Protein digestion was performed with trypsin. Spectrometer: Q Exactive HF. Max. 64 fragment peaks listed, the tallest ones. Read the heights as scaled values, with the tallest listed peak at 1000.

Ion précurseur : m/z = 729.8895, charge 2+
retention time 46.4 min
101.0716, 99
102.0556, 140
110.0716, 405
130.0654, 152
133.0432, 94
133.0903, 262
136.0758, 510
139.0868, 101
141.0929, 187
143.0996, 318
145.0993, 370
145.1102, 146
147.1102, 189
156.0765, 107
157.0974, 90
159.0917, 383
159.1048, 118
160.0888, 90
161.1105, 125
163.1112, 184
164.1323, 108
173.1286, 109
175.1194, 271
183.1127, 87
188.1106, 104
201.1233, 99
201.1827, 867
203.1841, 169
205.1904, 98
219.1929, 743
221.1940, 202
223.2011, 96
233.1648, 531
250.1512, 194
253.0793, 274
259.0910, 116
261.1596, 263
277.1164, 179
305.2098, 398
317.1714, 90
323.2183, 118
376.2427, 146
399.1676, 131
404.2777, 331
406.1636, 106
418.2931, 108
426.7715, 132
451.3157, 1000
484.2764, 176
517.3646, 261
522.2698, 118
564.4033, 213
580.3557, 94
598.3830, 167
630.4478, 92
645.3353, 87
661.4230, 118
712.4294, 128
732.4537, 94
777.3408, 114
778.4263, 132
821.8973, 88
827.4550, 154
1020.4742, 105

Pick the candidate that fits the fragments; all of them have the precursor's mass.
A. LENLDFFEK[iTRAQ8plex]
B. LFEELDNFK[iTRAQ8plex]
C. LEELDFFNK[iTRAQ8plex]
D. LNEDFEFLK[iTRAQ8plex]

Pick B, LFEELDNFK[iTRAQ8plex]. The matched b and y ions number 2 for A, 5 for B, 2 for C and 2 for D.

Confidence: 0.99
Peak annotations: 451.3157: y1+, 598.3830: y2+, 712.4294: y3+, 827.4550: y4+, 261.1596: b2+, 233.1648: a2+, 102.0556: imm. E, 305.2098: cleaved tag